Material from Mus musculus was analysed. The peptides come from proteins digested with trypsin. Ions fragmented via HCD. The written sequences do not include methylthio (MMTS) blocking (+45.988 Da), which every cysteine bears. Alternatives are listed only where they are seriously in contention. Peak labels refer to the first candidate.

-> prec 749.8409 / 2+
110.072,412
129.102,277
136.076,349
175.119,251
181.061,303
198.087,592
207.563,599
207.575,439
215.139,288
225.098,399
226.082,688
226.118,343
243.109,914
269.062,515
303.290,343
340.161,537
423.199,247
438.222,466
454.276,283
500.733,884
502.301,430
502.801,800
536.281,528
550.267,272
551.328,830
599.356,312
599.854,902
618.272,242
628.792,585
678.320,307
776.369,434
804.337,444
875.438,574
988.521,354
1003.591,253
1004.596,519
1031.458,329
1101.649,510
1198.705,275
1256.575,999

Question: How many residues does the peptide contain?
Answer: It has 13 residues.

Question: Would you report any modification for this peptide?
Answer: No reportable modification.

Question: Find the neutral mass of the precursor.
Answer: The neutral mass is 1497.667 Da, from (m/z − 1.00728) × 2.

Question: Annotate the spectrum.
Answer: 1256.58 [y11], 243.11 [b2], 500.73 [b9-H2O++], 226.08 [b2-NH3], 628.79 [y11++], 340.16 [b3], 269.06 [y2], 804.34 [y7], 110.07 [H immonium], 225.10 [b2-H2O], 1031.46 [y9], 678.32 [b6-NH3], 550.27 [b10-H2O++], 423.20 [int GEHV], 618.27 [y5]

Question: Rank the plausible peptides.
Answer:
1. QNPQNIGEHVLTC (prob. 99%)

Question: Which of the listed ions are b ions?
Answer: b2 and b3.

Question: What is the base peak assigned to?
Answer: m/z 1256.575 is identified as y11, representing the last 11 residues (PQNIGEHVLTC), charge 1+.

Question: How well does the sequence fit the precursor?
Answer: m/z (calc) = 749.8425; error = -2.1 ppm.

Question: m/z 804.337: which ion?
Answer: At m/z 804.337 the ion is y7, which denotes the last 7 residues (GEHVLTC), charge 1+.